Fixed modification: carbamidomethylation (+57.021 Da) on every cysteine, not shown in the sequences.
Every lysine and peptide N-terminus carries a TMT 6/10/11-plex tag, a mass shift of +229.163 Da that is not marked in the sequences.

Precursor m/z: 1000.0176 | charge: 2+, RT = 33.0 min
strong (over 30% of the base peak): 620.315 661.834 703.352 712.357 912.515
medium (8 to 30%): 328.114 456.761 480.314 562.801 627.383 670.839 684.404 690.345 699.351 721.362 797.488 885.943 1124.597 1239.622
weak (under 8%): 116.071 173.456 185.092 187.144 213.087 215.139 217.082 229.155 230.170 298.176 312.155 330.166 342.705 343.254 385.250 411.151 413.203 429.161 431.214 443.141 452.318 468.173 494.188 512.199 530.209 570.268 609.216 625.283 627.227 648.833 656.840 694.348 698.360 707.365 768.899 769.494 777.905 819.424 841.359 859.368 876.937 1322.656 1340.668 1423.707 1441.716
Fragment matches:
912.515  b6
712.357  b11-H2O(2+)
620.315  b9(2+)
661.834  b10-H2O(2+)
797.488  b5
670.839  b10(2+)
480.314  b2
721.362  b11(2+)
562.801  b8(2+)
684.404  b4
627.383  b3
328.114  int. DPD
1239.622  b9
885.943  b14(2+)
1124.597  b8
116.071  y1
343.254  b1
769.494  a5
819.424  b13-H2O(2+)
768.899  b12-H2O(2+)
1423.707  b11-H2O
330.166  int. ITD
876.937  b14-H2O(2+)
429.161  int. PDDT
229.155  y2
217.082  int. DT
187.144  int. TI-CO
230.170  intact tag
215.139  int. TI
530.209  int. PDDTT
443.141  int. DPDD
1441.716  b11
1322.656  b10-H2O
1340.668  b10
213.087  int. DP
312.155  int. ITD-H2O
431.214  int. DTTI
185.092  int. DP-CO
452.318  a2
777.905  b12(2+)
Call: LHFGIDPDDTTITDLP - 99%
PTMs: only the fixed ones; Molecular formula: C87[13C]4H140N19[15N]O30; Monoisotopic mass: 1998.0149 Da; Precursor error: +2.9 ppm; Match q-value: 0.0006; Taxon: Homo sapiens; Neutral mass: 1998.021 Da; Order not fixed by the main ion series: P7-D8, T13-D14

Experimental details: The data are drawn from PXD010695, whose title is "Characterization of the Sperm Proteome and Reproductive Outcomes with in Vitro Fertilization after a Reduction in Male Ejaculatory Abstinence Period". Sample source (organism): Homo sapiens. For digestion, trypsin was used. Instrument and fragmentation method: Orbitrap Fusion, HCD.